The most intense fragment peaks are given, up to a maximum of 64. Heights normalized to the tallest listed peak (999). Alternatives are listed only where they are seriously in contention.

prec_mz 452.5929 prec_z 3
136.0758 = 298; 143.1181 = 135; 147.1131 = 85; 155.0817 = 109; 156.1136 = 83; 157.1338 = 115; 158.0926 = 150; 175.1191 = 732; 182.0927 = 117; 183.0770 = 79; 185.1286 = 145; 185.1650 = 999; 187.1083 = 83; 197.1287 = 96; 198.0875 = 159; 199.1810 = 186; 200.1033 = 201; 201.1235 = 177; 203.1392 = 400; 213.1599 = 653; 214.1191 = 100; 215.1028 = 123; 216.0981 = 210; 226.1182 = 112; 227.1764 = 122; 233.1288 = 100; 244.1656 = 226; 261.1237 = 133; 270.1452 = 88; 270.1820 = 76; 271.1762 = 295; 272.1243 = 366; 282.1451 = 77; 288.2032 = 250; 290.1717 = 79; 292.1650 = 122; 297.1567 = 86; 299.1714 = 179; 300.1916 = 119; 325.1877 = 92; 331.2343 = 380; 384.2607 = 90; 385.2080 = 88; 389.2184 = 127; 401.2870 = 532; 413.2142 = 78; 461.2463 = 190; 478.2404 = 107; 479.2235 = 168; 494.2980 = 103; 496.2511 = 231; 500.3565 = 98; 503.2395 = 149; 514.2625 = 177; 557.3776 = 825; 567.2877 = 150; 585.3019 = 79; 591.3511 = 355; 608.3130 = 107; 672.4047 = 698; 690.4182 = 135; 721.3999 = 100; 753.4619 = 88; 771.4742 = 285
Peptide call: QAVNTAVDGVIIR 0.99
Calculated monoisotopic mass: 1354.7569 Da
Error: +0.0 ppm
Matched intensity: 64%
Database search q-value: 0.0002
From protein: Inter-alpha-trypsin inhibitor heavy chain H1 (ITIH1, A0A9L0S1S1)
Species: Equus caballus
Labelled peaks: 158.0926 [y1-NH3]; 175.1191 [y1]; 182.0927 [b2-H2O]; 183.0770 [b2-NH3]; 185.1650 [int(VI-CO)]; 187.1083 [int(VD-CO)]; 198.0875 [int(NT-H2O)]; 199.1810 [int(II-CO)]; 200.1033 [b2]; 213.1599 [int(VI)]; 214.1191 [int(VN)]; 215.1028 [int(VD)]; 216.0981 [int(NT)]; 227.1764 [int(II)]; 270.1820 [int(GVI)]; 271.1762 [a3]; 272.1243 [int(VDG)]; 282.1451 [b3-NH3]; 288.2032 [y2]; 299.1714 [b3]; 384.2607 [y3-NH3]; 385.2080 [int(DGVI)]; 401.2870 [y3]; 413.2142 [b4]; 496.2511 [b5-H2O]; 500.3565 [y4]; 514.2625 [b5]; 557.3776 [y5]; 567.2877 [b6-H2O]; 585.3019 [b6]; 672.4047 [y6]; 753.4619 [y7-H2O]; 771.4742 [y7]

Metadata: The biological source of the sample is Equus caballus. The sample: material: synovial fluid; health: healthy; collection: post mortem, abattoir; extract: ProteoMiner low-abundance protein enrichment, on-bead tryptic digest. The sample was digested using trypsin. Note that the instrument was Q Exactive.